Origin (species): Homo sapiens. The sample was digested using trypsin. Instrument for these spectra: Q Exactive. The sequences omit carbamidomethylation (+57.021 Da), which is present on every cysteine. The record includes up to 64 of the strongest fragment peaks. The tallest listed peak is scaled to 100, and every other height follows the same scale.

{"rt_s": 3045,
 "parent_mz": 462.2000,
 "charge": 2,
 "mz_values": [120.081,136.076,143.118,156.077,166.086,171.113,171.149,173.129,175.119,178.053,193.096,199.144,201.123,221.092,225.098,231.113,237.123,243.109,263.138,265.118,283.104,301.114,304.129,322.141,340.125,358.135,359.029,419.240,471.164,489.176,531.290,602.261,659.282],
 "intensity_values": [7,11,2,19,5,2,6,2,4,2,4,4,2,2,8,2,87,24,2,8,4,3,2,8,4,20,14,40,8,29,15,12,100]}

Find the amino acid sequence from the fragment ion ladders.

With a charge of 2+, the precursor at m/z 462.2000 amounts to 922.385 Da as a neutral molecule.

Series: y; read from: C-terminus; start: water plus a proton (19.018):
y1 156.077: +137.059 = H
y2 243.109: +87.032 = S
y3 358.135: +115.026 = D
y4 489.176: +131.041 = M
y5 602.261: +113.085 = L/I
y6 659.282: +57.021 = G
Whole peptide (MH+) minus the last y ion: 264.11 = a gap consistent with T + Y

b series, N-terminal residue first, counted from a proton (1.007):
b2 265.118: +264.111 = a gap consistent with T + Y
b3 322.141: +57.023 = G

That gives (264.111 Da)GLMDSH; these steps do not settle the rest. Each L may be isoleucine.

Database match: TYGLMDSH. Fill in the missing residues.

- TY: calculated 264.111, observed 264.111
Peptide mass: 922.385 Da (calculated).

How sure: 99%
Assignments: 659.282 [y6]; 237.123 [a2]; 489.176 [y4]; 243.109 [y2]; 358.135 [y3]; 156.077 [y1]; 602.261 [y5]; 136.076 [imm(Y)]; 471.164 [y4-H2O]; 225.098 [y2-H2O]; 265.118 [b2]; 322.141 [b3]; 340.125 [y3-H2O]; 193.096 [int YG-CO]; 304.129 [b3-H2O]; 221.092 [int YG]; 143.118 [int GL-CO]; 171.113 [int GL]